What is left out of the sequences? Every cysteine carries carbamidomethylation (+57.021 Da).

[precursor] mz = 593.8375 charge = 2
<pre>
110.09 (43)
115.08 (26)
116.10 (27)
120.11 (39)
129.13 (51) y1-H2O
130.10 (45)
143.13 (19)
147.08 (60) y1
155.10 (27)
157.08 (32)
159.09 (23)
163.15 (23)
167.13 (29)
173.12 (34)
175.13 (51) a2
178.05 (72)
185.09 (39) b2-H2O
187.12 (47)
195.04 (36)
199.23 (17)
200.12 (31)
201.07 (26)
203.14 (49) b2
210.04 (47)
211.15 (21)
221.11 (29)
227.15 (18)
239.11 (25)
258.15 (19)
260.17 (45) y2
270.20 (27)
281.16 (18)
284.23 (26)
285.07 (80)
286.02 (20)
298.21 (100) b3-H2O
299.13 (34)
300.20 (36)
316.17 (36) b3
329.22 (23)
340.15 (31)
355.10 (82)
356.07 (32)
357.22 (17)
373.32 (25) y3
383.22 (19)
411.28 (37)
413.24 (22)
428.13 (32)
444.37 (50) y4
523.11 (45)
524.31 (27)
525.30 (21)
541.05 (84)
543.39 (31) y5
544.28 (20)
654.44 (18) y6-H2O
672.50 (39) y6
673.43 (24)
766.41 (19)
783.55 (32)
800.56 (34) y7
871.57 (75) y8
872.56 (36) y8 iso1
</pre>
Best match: DSLAQEVALLK
Confidence in the match: very high
Formula: C52H91N13O18; Intensity explained: 32%; Backbone bonds with an ion: 9 of 10; Precursor neutral mass: 1185.660 Da; Stretches of unproven order: D1-S2

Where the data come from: For digestion, trypsin was used. Precursor fragmentation: HCD. Expect fragment mass errors of up to 0.5 m/z.